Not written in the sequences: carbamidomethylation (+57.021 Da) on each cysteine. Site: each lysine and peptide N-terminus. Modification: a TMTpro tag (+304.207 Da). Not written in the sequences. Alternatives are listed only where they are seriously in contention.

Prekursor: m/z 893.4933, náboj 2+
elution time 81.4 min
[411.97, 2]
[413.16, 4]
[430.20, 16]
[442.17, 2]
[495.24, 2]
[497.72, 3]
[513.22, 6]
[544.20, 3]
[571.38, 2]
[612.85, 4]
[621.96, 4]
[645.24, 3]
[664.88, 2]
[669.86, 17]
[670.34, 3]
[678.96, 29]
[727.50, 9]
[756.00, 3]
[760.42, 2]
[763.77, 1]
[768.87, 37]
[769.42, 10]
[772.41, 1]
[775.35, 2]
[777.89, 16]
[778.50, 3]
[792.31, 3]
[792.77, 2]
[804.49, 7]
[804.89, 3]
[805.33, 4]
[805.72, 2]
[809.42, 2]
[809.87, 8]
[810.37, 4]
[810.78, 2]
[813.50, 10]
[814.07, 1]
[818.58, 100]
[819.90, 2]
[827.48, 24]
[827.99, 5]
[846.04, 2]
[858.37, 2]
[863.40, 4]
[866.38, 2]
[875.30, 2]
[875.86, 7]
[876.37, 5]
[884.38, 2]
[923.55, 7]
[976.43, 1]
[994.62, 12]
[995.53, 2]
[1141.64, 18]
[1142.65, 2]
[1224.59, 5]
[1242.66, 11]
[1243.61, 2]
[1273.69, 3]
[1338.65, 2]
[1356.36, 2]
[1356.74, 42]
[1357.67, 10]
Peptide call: HAPSLLAFTNPTVN (prob. 0.99)
Elemental formula: C75[13C]7H129N19[15N]2O23
Monoisotopic mass: 1784.9746 Da
Precursor error: -1.4 ppm
Explained intensity: 76%
Cleavages seen: 10 of 13
Observed mass: 1784.972 Da
Termini: one end was not made by the enzyme
Stretches of unproven order: H1-A2, P3-L5
Annotated peaks: 413.16 [y4-17]; 430.20 [y4]; 495.24 [b2-18]; 513.22 [b2]; 544.20 [y5]; 645.24 [y6]; 669.86 [b10-18(2+)]; 678.96 [b10(2+)]; 727.50 [b11(2+)]; 768.87 [b12-18(2+)]; 777.89 [b12(2+)]; 810.37 [b5]; 818.58 [b13-18(2+)]; 827.48 [b13(2+)]; 863.40 [y8]; 923.55 [b6]; 994.62 [b7]; 995.53 [b7 isotope]; 1141.64 [b8]; 1142.65 [b8 isotope]; 1224.59 [b9-18]; 1242.66 [b9]; 1243.61 [b9 isotope]; 1273.69 [y12]; 1338.65 [b10-18]; 1356.74 [b10]; 1357.67 [b10 isotope]

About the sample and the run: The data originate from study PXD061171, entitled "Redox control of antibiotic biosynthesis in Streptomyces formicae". Sampled organism(s): Streptomyces formicae. Digestion of the proteins employed trypsin. How were the spectra acquired? On Orbitrap Eclipse, using CID. Fragment tolerance: 0.5 m/z.